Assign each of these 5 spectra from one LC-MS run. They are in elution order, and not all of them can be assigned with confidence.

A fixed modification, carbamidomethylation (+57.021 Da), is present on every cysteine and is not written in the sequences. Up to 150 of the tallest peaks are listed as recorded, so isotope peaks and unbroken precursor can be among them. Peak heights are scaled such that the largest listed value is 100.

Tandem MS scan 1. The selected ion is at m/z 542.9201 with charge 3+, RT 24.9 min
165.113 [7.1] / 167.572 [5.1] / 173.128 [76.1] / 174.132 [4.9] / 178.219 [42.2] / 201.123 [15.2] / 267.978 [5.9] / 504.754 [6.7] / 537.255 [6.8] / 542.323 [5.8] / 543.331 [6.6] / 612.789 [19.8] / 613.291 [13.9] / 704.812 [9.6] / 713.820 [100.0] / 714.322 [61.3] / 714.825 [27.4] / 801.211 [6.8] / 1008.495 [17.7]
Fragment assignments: {"1008.495": "y8", "504.754": "y8++", "612.789": "y10++ +SE", "713.820": "y12++ +SD", "201.123": "b2 +SL", "704.812": "y12-H2O++", "173.128": "a2", "174.132": "a2 iso1", "613.291": "y10++ iso1", "714.322": "y12++ iso1", "714.825": "y12++ iso2"}
Peptide: SLSDSESDDSK[GG]SKK - very low or SLSDSESDDSKSK[GG]K - very low

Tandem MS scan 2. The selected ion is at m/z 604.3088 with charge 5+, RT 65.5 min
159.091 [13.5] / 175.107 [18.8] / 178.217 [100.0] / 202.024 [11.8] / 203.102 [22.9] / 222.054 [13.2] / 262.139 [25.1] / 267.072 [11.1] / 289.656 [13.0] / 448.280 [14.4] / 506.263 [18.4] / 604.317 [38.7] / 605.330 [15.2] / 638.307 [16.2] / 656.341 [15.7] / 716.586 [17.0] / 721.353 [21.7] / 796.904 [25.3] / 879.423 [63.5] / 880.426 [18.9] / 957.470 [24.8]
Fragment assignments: {"262.139": "y2 +DK", "506.263": "y4 +IM", "721.353": "y6 +NT", "879.423": "y8 +GT", "203.102": "b2 +TT", "175.107": "a2", "159.091": "immonium W", "880.426": "y8 iso1"}
Peptide: TTWVTKHAAENPGK[GG]YNILGTNTIMDK - very low or TTWVTK[GG]HAAENPGKYNILGTNTIMDK - very low

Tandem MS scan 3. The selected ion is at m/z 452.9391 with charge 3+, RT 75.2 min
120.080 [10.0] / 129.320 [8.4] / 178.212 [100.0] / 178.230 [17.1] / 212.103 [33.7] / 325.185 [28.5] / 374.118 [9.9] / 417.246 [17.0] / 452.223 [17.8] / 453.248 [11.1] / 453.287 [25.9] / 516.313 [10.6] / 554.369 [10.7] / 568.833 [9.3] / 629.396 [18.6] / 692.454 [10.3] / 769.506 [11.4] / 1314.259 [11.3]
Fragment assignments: {"417.246": "y3 +ELR", "516.313": "y4 +V", "629.396": "y5 +L"}
Peptide: QMLLK[GG]LVELR - high
Theoretical neutral mass: 1355.7959 Da

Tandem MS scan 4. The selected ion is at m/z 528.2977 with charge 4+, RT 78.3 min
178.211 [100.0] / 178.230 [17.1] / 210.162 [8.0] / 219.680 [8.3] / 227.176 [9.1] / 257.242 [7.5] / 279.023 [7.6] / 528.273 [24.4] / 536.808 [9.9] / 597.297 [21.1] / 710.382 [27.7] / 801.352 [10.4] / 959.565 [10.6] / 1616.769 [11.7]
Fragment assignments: {"597.297": "b5", "710.382": "b6 +L"}
Peptide: RPVEDLILQMK[GG]ALNVEK - low or RPVEDLILQMKALNVEK[GG] - very low

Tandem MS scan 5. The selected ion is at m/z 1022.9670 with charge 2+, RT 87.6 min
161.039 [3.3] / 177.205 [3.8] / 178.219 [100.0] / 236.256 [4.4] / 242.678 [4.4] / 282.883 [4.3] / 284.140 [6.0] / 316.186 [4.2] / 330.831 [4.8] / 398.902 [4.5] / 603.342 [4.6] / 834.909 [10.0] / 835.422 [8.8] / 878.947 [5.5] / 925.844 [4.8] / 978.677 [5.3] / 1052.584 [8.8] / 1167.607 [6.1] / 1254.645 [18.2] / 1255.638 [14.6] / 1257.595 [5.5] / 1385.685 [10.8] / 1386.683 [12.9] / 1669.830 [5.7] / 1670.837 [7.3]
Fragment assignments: {"1052.584": "y7", "1167.607": "y8 +D", "1254.645": "y9 +S", "1385.685": "y10 +M", "834.909": "y12++ +PW", "1255.638": "y9 iso1", "1386.683": "y10 iso1"}
Peptide: ECSPWMSDFK[GG]VEFLR - high
Theoretical neutral mass: 2043.9183 Da

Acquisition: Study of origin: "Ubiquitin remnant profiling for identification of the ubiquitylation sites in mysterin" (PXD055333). Derived from Homo sapiens. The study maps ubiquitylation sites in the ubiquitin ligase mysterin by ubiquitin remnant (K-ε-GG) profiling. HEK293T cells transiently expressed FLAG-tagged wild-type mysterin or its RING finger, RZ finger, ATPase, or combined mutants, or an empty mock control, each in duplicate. Conditions of this sample: strain: HEK293T; material: cells; genotype: mysterin RING finger mutant (H4014N) overexpression; extract: K-ε-GG ubiquitin remnant peptide enrichment. Digestion: trypsin. Fragment spectra were generated by HCD and measured on Orbitrap Fusion Lumos.